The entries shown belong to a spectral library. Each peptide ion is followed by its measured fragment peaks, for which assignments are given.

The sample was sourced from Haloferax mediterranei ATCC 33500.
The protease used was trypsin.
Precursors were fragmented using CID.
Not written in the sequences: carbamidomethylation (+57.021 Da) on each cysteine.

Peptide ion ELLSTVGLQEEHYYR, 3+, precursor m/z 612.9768
72.081 ... 21 [imm V]
84.044 ... 11 [imm E-H2O]
86.096 ... 95 [imm L/I]
116.070 ... 19
136.073 ... 20 [imm Y]
173.128 ... 12 [int LS-CO]
175.119 ... 20 [y1]
183.114 ... 20 [int LS-H2O]
197.130 ... 29
199.179 ... 11
201.123 ... 23 [int LS]
215.137 ... 100 [a2]
225.121 ... 10 [b2-H2O]
227.102 ... 12
232.110 ... 9
243.135 ... 33 [b2]
260.107 ... 9
338.206 ... 10 [b3-H2O]
345.171 ... 9
383.227 ... 9
458.259 ... 8
504.211 ... 8 [y7-NH3++]
508.278 ... 8
509.282 ... 15
586.008 ... 10
595.295 ... 9
597.780 ... 53 [y9++]
603.779 ... 14
607.325 ... 10
608.338 ... 8
647.317 ... 35 [y10++]
697.833 ... 18 [y11++]
723.351 ... 12
732.835 ... 13 [y12-NH3++]
741.354 ... 65 [y12++]
742.839 ... 10
787.411 ... 11
797.895 ... 39 [y13++]
1024.444 ... 10 [y7]
1194.545 ... 8 [y9]
Chance of being right: 99%

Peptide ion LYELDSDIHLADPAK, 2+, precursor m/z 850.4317
72.079 ... 17
84.080 ... 26 [imm K-NH3]
86.096 ... 25 [imm L/I]
136.074 ... 21 [imm Y]
166.059 ... 14
175.115 ... 23
215.138 ... 23
249.159 ... 57 [a2]
277.156 ... 49 [b2]
315.201 ... 100 [y3]
342.125 ... 13
406.194 ... 60 [b3]
430.229 ... 15 [y4]
448.210 ... 15
501.269 ... 33 [y5]
519.283 ... 32 [b4]
587.344 ... 24
614.346 ... 21 [y6]
634.310 ... 29 [b5]
647.836 ... 25 [y12++]
694.842 ... 18
700.305 ... 13
700.364 ... 36
701.281 ... 14
703.347 ... 17 [y13-H2O++]
709.041 ... 18
712.358 ... 33 [y13++]
751.410 ... 15 [y7]
776.117 ... 15
793.881 ... 22 [y14++]
836.378 ... 22 [b7]
841.418 ... 17 [precursor-H2O++]
1066.551 ... 33 [y10]
1181.571 ... 42 [y11]
1271.606 ... 17
1294.654 ... 13 [y12]
1385.648 ... 13 [b12]
1387.639 ... 14
1399.719 ... 28
1423.693 ... 22 [y13]
Chance of being right: 99%